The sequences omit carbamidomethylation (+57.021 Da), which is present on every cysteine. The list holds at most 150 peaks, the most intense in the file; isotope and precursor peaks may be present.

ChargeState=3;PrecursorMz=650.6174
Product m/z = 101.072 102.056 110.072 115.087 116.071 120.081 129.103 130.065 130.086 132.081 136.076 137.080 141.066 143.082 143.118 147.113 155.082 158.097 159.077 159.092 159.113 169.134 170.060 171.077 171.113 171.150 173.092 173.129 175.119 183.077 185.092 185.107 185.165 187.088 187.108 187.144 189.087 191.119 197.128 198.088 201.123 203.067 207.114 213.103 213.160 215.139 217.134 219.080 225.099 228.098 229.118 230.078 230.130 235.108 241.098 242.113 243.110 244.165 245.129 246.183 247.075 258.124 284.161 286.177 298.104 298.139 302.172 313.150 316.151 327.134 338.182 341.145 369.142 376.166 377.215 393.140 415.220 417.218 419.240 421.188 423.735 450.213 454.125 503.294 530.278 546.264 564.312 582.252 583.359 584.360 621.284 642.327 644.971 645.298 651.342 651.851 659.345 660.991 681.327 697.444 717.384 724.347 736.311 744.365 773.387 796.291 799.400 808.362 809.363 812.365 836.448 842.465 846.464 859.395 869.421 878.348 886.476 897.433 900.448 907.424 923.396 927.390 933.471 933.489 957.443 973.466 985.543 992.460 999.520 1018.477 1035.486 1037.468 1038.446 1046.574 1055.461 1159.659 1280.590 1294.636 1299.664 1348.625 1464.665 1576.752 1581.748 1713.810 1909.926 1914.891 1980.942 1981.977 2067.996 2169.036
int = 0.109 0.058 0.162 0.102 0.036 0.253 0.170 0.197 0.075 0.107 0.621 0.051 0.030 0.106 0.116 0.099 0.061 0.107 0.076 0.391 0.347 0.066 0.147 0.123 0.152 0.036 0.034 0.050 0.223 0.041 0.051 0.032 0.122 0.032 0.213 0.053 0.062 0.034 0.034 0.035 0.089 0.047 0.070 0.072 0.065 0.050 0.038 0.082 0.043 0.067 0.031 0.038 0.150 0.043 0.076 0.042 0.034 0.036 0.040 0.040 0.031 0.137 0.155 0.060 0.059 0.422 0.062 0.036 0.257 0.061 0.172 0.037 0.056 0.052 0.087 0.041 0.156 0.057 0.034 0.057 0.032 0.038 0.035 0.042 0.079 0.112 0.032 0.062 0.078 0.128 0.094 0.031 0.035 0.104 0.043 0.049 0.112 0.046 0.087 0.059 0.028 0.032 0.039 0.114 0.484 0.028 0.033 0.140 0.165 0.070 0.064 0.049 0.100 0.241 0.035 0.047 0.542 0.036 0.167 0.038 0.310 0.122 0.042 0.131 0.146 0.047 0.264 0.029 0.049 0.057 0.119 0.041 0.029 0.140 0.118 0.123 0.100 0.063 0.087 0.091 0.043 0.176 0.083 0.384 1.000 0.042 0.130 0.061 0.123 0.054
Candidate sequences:
  WAYYNDTLDYDM[Oxidation]HVK, probability 0.99
Calculated monoisotopic mass: 1948.8302 Da
Error: +0.1 ppm
Bond coverage: 8 of 14
Neutral mass: 1948.830 Da
Order taken from the database: W1-A2, Y4-L8, M12-H13
Labelled peaks: 110.072 is Imm-H; 129.103 is y1-H2O+; 130.086 is y1-NH3+; 136.076 is Imm-Y; 137.080 is Imm-Y isotope; 147.113 is y1+; 159.092 is Imm-W; 230.130 is a2+; 246.183 is y2+; 258.124 is b2+; 421.188 is b3+; 530.278 is y4+; 645.298 is y5+; 744.365 is y6-CH4SO+; 796.291 is b6-NH3+; 808.362 is y6+; 859.395 is y7-CH4SO+; 923.396 is y7+; 1018.477 is y8-H2O+

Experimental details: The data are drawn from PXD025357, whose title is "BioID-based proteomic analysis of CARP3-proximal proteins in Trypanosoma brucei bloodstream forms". The analysed material came from Trypanosoma brucei. Recorded for this sample: material: cells; time: bloodstream form. Proteins were cut into peptides with trypsin. MS instrument: Q Exactive. Fragment m/z values are singly charged equivalents where a charge could be assigned, and as recorded otherwise.